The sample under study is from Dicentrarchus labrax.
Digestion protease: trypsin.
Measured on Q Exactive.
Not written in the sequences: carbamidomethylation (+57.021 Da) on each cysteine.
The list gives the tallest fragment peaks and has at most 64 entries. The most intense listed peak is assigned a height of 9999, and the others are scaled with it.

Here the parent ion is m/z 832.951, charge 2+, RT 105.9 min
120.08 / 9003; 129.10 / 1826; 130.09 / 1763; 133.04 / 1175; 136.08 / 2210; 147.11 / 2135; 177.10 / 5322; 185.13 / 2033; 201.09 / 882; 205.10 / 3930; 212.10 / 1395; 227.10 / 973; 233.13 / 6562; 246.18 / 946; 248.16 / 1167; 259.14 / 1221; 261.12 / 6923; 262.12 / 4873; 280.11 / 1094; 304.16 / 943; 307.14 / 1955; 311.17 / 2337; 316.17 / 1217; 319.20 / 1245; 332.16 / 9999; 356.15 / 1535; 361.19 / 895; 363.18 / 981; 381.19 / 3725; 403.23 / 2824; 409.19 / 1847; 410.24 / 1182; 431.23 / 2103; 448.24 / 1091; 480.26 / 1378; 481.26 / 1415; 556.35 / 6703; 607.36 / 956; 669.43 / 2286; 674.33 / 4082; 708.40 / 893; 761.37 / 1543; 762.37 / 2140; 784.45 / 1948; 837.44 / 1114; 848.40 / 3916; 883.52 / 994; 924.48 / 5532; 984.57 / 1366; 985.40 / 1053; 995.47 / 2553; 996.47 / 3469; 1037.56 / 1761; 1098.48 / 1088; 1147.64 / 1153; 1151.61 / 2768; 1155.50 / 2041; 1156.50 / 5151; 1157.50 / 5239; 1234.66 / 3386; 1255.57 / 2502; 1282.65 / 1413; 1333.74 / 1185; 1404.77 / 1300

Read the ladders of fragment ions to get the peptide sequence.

Precursor m/z 832.951 at 2+ works out to 1663.887 Da neutral mass.

The y ladder begins at 19.018 (water plus a proton) and is read from the C-terminus:
y1 147.11: +128.09 = K
y2 246.18: +99.07 = V
y 556.35: +310.17 = an unread stretch
y 669.43: +113.08 = L/I
y 784.45: +115.02 = D
y 883.52: +99.07 = V
y 984.57: +101.05 = T
y 1147.64: +163.07 = Y
y 1234.66: +87.02 = S
y 1333.74: +99.08 = V
y 1404.77: +71.03 = A
MH+ minus the last y ion: 260.12 = possibly L/I + M(+15.99), or P + Y (order not shown)

Stepping through the b ions from the N-terminus, beginning from a proton (1.007):
b2 261.12: +260.11 = possibly L/I + M(+15.99), or P + Y (order not shown)
b3 332.16: +71.04 = A
b4 431.23: +99.07 = V
b 996.47: +565.24 = an unread stretch

Combined: {260.11}AVSYTVDL{310.17}VK. These steps give only the mass of each gap. Each L may be isoleucine.

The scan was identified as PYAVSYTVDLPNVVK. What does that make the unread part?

PY weighs 260.116, for the gap of 260.11.
PNV weighs 310.164, for the gap of 310.17.
Whole peptide: calculated 1663.882 Da, measured 1663.887.

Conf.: 0.99
Fragment assignments: 129.10 y1-H2O; 130.09 y1-NH3; 136.08 immonium Y; 147.11 y1; 233.13 a2; 246.18 y2; 261.12 b2; 304.16 a3; 311.17 int PNV; 332.16 b3; 403.23 a4; 410.24 int PNVV; 431.23 b4; 556.35 y5; 669.43 y6; 784.45 y7; 883.52 y8; 984.57 y9; 996.47 b9; 1147.64 y10; 1234.66 y11; 1333.74 y12; 1404.77 y13